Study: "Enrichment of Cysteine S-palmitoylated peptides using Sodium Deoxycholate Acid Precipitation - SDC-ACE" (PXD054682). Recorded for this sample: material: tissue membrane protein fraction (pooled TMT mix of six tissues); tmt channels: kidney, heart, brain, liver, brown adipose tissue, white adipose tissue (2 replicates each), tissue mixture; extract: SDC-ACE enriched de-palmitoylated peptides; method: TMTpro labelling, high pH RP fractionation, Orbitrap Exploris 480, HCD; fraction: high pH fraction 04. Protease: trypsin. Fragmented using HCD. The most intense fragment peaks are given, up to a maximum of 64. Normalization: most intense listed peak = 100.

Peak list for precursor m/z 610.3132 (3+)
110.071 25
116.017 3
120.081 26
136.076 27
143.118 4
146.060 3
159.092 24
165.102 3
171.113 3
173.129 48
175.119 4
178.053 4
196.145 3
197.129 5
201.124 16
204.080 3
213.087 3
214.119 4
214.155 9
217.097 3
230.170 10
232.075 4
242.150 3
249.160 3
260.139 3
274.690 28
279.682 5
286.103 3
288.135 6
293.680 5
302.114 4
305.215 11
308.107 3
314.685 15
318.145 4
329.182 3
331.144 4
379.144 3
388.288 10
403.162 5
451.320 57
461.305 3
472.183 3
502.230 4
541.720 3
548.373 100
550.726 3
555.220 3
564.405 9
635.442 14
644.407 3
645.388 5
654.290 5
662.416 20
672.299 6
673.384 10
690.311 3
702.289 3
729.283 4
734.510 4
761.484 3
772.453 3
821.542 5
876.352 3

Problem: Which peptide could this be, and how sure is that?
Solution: VTWDSTFC[Carbamidomethyl]AVNPK[TMTpro] - 99%

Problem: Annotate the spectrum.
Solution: [(548.373, "y_2"), (451.320, "y_1"), (173.129, "a_2"), (274.690, "y_2^2"), (120.081, "imm. F"), (159.092, "imm. W"), (662.416, "y_3"), (201.124, "b_2"), (305.215, "cleaved tag"), (672.299, "b_6-H2O"), (288.135, "internal TW"), (403.162, "internal TWD"), (645.388, "y_3-NH3"), (143.118, "internal AV-CO"), (232.075, "internal C[Carbamidomethyl]A"), (302.114, "internal WD"), (331.144, "internal C[Carbamidomethyl]AV"), (502.230, "b_4"), (214.119, "internal VN"), (308.107, "internal FC[Carbamidomethyl]"), (644.407, "y_3-H2O"), (204.080, "internal C[Carbamidomethyl]A-CO"), (690.311, "b_6"), (761.484, "y_4"), (379.144, "internal FC[Carbamidomethyl]A"), (171.113, "internal AV"), (260.139, "internal TW-CO")]

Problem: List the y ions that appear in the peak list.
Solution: y1, y2, y3 and y4.

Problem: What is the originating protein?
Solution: Coronin-1B (Coro1b, Q9WUM3, Mus musculus), residues 34 to 46.

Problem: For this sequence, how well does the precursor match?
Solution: Calc. m/z 610.3123, error +1.5 ppm.

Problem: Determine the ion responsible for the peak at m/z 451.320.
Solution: m/z: 451.320 | Ion: y_1 | Description: the last residue (K), charge 1+